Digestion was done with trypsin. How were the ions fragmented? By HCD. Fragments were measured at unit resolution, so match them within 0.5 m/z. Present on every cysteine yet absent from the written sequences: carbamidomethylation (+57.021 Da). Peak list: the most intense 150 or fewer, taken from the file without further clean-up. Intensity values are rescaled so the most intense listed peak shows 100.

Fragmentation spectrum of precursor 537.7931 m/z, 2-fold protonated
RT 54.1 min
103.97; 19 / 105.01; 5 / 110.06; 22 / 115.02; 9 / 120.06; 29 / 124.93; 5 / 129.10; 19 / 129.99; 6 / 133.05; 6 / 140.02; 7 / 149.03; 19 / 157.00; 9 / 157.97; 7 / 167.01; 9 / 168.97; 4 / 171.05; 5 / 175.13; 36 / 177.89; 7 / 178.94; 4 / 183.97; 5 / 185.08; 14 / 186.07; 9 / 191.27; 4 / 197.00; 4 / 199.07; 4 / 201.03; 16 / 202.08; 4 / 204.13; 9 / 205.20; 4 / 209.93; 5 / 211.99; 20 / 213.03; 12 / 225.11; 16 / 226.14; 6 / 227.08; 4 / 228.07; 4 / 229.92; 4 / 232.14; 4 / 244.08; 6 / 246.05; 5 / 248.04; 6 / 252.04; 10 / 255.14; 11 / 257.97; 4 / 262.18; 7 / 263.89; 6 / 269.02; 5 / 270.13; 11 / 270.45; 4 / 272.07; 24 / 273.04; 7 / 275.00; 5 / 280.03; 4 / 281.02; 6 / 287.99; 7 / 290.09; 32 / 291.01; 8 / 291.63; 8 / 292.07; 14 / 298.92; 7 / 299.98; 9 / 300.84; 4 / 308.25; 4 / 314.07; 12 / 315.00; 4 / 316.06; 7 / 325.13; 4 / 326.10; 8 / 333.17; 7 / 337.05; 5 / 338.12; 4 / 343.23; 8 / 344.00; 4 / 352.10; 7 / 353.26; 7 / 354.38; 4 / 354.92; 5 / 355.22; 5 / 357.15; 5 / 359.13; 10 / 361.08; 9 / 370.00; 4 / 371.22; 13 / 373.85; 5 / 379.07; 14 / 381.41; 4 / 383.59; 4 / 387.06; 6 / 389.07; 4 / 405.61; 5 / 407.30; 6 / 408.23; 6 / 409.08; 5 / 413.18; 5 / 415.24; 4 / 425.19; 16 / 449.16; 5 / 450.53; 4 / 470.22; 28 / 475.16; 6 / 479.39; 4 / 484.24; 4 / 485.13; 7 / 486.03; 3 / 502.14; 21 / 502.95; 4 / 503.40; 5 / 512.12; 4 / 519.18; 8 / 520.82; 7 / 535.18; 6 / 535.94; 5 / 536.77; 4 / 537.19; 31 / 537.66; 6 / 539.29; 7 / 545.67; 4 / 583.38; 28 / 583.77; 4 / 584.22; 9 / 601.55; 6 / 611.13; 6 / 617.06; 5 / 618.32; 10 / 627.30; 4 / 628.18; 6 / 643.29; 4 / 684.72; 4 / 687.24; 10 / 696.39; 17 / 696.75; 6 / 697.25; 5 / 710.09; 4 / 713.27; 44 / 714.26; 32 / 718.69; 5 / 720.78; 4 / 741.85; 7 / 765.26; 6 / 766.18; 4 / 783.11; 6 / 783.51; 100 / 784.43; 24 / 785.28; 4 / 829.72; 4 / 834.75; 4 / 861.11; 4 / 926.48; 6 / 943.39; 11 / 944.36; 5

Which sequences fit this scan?
MCSLIVVPR [very strong, 99%]

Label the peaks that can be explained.
y1 175.13 | y2 272.07 | y3 371.22 | y4 470.22 | y5 583.38 | y6 696.39 | y7 783.51 | y8 943.39 | b2 292.07 | b3 379.07 | y1-18 157.00 | y2-17 255.14 | y3-18 353.26 | b3-18 361.08 | y7 M+1 784.43 | y8 M+1 944.36

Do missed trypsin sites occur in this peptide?
Zero.